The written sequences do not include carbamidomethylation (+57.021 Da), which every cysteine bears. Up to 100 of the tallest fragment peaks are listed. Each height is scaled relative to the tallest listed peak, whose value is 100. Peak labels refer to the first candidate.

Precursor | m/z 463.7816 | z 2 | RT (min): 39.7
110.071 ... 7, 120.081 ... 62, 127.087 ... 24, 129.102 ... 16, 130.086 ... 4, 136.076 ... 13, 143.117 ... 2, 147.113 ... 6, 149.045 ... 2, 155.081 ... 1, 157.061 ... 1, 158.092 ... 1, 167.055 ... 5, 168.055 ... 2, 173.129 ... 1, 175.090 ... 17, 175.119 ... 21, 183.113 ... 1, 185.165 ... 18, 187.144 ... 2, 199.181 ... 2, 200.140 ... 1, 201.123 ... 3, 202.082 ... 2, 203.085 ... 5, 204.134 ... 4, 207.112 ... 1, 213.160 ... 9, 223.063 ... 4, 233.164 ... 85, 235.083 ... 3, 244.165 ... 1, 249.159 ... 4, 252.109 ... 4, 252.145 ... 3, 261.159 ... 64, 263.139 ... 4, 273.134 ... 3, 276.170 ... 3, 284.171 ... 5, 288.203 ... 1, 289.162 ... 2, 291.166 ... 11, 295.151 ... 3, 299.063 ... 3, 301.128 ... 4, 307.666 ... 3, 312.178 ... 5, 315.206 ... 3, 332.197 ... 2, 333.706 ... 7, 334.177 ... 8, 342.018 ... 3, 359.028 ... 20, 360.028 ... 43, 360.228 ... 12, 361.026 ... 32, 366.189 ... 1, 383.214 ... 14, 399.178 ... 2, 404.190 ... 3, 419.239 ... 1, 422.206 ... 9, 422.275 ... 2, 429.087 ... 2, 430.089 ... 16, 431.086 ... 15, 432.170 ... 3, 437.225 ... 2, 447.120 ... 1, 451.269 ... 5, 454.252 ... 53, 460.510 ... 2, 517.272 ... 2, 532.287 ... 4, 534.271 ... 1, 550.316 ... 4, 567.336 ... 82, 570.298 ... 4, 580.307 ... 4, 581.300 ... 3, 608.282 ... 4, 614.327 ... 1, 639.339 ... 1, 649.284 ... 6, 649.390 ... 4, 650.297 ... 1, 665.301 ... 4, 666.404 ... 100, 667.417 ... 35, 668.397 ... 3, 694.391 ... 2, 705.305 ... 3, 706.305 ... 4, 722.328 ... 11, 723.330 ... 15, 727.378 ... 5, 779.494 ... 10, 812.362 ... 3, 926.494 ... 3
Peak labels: 666.40 [y(6)], 233.16 [a(2)], 567.34 [y(5)], 261.16 [b(2)], 120.08 [immonium F], 454.25 [y(4)], 175.12 [y(1)], 185.17 [internal-LV-CO], 383.21 [y(3)], 360.23 [b(3)], 779.49 [y(7)], 213.16 [internal-LV], 110.07 [immonium H], 333.71 [y(6)(2+)], 312.18 [y(2)], 284.17 [y(5)(2+)], 295.15 [y(2)-NH3], 437.23 [y(4)-NH3], 158.09 [y(1)-NH3], 366.19 [y(3)-NH3]
Rank 1: FLVLAAHR
Certainty: 0.99
Other possibilities: none
Formula: C44H71N13O9 | Calculated mass: 925.5498 Da | Precursor error: -1.2 ppm | Explained intensity: 54% | Bond coverage: 7 of 7 | Protein match: Ubiquitin-like modifier-activating enzyme ATG7 (ATG7, O95352) | Protein positions: 248-255 | Protein's organism: Homo sapiens | Order taken from the database: none

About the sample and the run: Species: Homo sapiens. Fragmentation was carried out by HCD.